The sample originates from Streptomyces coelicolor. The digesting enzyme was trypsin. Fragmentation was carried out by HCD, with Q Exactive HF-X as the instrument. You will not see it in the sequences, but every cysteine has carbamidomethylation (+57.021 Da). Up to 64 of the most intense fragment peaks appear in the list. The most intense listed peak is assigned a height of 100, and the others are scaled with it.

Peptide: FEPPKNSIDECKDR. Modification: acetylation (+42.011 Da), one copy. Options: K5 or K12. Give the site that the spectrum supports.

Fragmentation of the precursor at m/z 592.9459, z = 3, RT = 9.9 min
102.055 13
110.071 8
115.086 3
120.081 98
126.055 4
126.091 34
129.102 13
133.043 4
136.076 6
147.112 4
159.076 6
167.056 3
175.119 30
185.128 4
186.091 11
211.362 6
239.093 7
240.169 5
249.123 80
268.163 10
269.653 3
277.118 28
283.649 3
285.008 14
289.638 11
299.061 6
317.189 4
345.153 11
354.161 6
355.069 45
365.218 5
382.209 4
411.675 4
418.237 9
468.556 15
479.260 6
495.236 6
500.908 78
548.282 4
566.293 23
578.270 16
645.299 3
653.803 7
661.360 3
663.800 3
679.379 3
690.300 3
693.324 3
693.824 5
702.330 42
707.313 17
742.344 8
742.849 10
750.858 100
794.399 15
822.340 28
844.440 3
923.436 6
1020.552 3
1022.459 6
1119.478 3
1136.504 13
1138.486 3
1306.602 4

The site of modification is K5; the peptide is FEPPK(+42.01)NSIDECKDR. y4 at 578.270, y5 at 707.313 and y6 at 822.340: consistent with K5, not with K12.

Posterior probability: 0.99
Marked peaks:
102.06  imm. E
120.08  imm. F
126.09  imm. K(ac)-NH3
133.04  imm. C(cam)
175.12  y1
240.17  internal PK(+42.01)-CO
249.12  a2
268.16  internal PK(+42.01)
277.12  b2
289.64  y4²⁺
345.15  y5-H2O²⁺
354.16  y5²⁺
365.22  internal PPK(+42.01)
382.21  internal PK(+42.01)N
411.68  y6²⁺
418.24  y3
468.56  y11³⁺
479.26  internal PPK(+42.01)N
500.91  y12³⁺
566.29  internal PPK(+42.01)NS
578.27  y4
645.30  y10-NH3²⁺
653.80  y10²⁺
679.38  internal PPK(+42.01)NSI
693.32  y11-H2O²⁺
693.82  y11-NH3²⁺
702.33  y11²⁺
707.31  y5
742.34  y12-NH3²⁺
742.85  y12-NH3²⁺ iso1
750.86  y12²⁺
822.34  y6
1022.46  y8
1119.48  y9-NH3
1136.50  y9
1306.60  y10